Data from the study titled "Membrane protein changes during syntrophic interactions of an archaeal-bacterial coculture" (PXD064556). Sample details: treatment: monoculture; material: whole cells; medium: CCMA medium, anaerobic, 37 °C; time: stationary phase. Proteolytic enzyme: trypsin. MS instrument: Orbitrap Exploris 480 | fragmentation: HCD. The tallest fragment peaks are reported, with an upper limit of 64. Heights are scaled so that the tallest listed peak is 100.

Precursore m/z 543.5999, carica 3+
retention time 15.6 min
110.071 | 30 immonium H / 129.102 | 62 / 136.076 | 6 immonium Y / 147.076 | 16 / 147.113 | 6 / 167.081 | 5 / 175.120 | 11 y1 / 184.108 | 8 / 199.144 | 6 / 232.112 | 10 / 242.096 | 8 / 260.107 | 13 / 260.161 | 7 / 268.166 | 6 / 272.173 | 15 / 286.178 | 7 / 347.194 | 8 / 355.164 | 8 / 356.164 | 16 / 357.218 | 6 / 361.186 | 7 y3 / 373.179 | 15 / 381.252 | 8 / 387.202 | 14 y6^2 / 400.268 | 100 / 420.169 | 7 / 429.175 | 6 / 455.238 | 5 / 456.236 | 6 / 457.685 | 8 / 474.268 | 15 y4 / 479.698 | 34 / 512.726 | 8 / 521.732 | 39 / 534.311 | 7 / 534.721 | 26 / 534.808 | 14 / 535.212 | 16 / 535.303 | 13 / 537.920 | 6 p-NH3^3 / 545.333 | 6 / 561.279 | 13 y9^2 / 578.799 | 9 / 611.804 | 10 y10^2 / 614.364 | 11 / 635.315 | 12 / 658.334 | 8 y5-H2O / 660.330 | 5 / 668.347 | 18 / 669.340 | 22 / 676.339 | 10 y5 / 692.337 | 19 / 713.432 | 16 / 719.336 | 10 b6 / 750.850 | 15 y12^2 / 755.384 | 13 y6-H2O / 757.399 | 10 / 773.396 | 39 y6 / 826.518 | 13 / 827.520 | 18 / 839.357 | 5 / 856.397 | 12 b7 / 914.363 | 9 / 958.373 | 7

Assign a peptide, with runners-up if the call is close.
#1 KYDTPNHPW[+15.9949]IGER (90%)

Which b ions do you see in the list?
b6 and b7.